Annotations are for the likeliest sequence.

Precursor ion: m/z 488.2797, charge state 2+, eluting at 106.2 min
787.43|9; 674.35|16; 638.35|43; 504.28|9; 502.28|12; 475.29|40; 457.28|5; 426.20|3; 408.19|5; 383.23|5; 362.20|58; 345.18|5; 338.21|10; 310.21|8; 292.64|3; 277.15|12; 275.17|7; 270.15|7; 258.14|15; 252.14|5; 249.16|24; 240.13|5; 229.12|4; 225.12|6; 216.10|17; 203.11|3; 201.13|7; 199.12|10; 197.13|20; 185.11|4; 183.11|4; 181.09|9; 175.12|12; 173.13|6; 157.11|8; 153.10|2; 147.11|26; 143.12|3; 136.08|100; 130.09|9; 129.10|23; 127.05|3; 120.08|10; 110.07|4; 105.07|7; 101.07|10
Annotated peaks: 147.11 y1, 275.17 y2, 362.20 y3, 475.29 y4, 638.35 y5, 225.12 b2, 338.21 b3, 130.09 y1-NH3, 258.14 y2-NH3, 345.18 y3-NH3, 457.28 y4-H2O, 310.21 a3, 249.16 int(IY-CO), 277.15 int(IY), 136.08 imm(Y)
What it could be: {"(pyro)-QLIYLSQK": "99%"}
Mods: cyclisation to pyroglutamate on the N-terminus
Calculated mass: 974.5437 Da
Error: +1.2 ppm
Matched intensity: 60%
Taxon: Gallus gallus
Measured neutral mass: 974.545 Da
Order taken from the database: Q1-L2

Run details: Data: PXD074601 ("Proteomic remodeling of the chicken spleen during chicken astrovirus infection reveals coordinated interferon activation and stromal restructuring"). Sample: Gallus gallus. Recorded for this sample: strain: specific-pathogen-free White Leghorn; material: spleen; time: 4 days post-infection. Digestion enzyme: trypsin. Mass spectrometer: Q Exactive.